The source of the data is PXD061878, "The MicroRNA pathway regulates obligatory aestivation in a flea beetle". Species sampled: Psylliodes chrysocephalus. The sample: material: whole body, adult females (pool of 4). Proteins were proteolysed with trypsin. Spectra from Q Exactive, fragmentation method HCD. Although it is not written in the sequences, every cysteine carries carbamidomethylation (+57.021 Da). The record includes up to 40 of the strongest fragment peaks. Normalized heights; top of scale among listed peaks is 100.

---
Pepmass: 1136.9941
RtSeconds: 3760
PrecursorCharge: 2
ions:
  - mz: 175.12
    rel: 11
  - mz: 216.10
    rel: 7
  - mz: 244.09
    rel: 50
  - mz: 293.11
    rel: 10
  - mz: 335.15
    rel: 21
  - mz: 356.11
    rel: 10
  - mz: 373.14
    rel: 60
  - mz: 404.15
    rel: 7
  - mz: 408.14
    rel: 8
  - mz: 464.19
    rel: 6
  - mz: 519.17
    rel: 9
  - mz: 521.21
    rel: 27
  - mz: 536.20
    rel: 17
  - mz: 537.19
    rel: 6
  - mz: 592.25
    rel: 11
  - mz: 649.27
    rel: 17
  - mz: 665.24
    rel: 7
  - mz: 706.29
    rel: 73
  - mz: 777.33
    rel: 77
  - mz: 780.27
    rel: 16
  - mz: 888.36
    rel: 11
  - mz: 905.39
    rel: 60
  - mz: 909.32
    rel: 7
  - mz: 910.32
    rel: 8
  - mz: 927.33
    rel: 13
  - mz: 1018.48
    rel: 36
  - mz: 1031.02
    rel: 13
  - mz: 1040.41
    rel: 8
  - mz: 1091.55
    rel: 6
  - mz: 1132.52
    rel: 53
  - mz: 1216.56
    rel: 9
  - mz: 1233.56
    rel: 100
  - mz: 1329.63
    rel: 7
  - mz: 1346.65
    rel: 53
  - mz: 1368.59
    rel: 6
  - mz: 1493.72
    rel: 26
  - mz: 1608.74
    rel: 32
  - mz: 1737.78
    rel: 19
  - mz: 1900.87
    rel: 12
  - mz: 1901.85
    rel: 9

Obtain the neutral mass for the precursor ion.
2271.974 Da, i.e. (m/z − 1.00728) × 2.

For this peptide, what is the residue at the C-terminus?
R, that is, arginine.

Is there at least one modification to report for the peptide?
None.

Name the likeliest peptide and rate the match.
NEEYEDFLTNLQAGGAGECR, probability 99%

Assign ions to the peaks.
175.12: y1
216.10: a2
244.09: b2
293.11: internal-EY
335.15: y2
356.11: b3-NH3
373.14: b3
408.14: internal-YED
464.19: y3
519.17: b4-NH3
521.21: y4
536.20: b4
537.19: internal-EYED
592.25: y5
649.27: y6
665.24: b5
706.29: y7
777.33: y8
780.27: b6
888.36: y9-NH3
905.39: y9
909.32: b7-H2O
910.32: b7-NH3
927.33: b7
1018.48: y10
1132.52: y11
1233.56: y12
1329.63: y13-NH3
1346.65: y13
1368.59: b11
1493.72: y14
1608.74: y15
1737.78: y16

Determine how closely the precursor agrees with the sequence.
Since the calculated m/z is 1136.9924, the error works out to +1.5 ppm.